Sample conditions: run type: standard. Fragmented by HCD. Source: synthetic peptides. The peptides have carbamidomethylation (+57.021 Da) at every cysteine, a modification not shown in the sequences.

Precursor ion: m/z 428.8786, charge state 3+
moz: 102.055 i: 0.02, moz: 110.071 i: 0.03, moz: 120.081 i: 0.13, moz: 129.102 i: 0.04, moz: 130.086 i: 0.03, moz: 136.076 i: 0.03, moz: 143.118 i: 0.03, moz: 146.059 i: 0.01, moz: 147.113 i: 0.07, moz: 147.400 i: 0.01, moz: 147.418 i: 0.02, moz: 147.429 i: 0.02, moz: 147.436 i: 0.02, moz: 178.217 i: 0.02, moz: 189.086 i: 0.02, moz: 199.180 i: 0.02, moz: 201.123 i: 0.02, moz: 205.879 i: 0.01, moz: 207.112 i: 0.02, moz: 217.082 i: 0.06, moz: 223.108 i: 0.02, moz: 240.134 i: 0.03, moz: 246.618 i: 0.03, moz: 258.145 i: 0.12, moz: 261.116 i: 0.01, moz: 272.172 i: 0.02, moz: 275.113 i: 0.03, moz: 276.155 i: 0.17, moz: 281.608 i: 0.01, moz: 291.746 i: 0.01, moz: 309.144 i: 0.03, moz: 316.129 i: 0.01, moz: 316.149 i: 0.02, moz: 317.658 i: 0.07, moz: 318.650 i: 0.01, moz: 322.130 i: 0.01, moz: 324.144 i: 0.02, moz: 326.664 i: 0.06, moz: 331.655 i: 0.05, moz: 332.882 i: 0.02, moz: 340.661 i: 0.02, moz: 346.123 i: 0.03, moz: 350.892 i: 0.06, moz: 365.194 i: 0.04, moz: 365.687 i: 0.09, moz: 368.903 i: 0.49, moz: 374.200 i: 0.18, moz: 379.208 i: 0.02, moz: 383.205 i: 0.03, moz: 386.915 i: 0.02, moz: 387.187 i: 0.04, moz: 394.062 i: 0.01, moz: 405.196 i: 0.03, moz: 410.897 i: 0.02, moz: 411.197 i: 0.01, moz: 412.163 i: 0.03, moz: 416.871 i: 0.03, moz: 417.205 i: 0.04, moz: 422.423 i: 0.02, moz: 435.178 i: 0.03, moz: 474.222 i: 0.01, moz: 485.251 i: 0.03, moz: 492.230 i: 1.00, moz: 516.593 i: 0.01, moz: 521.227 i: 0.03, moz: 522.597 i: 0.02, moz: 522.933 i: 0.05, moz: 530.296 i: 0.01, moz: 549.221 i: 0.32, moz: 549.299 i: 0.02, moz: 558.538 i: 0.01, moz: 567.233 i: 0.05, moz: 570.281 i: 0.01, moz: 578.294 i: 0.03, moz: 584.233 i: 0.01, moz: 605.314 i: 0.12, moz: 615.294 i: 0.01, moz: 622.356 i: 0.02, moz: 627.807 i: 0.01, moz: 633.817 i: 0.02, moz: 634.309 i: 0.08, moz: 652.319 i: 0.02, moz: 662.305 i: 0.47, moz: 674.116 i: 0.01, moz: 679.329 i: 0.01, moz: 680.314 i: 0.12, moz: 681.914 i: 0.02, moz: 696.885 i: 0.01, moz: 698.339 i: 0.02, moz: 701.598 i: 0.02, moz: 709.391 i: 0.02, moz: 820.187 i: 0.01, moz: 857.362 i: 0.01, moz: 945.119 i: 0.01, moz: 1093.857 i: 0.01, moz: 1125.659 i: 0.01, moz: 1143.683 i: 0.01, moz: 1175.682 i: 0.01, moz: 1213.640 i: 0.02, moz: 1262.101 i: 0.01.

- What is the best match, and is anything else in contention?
  EWHNLISEEK (almost certain)

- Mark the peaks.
  102.06 a1 | 110.07 Imm-H | 129.10 y1-H2O | 130.09 y1-NH3 | 147.11 y1 | 189.09 int(SE-CO) | 201.12 int(IS) | 217.08 int(SE) | 246.62 y4++ | 258.15 y2-H2O | 275.11 b4-H2O++ | 276.16 y2 | 316.13 b2 | 324.14 int(WH) | 331.66 b5-H2O++ | 340.66 b5++ | 346.12 int(SEE) | 365.19 int(HNL) | 387.19 y3-H2O | 405.20 y3 | 435.18 b3-H2O | 474.22 y4-H2O | 485.25 y8++ | 492.23 y4 | 549.22 b4-H2O | 567.23 b4 | 578.29 y9++ | 605.31 y5 | 652.32 a5 | 662.31 b5-H2O | 680.31 b5

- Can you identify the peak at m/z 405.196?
  m/z: 405.196 | Ion: y3 | Description: the last 3 residues (EEK), charge 1+

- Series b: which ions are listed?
  b2, b4 and b5.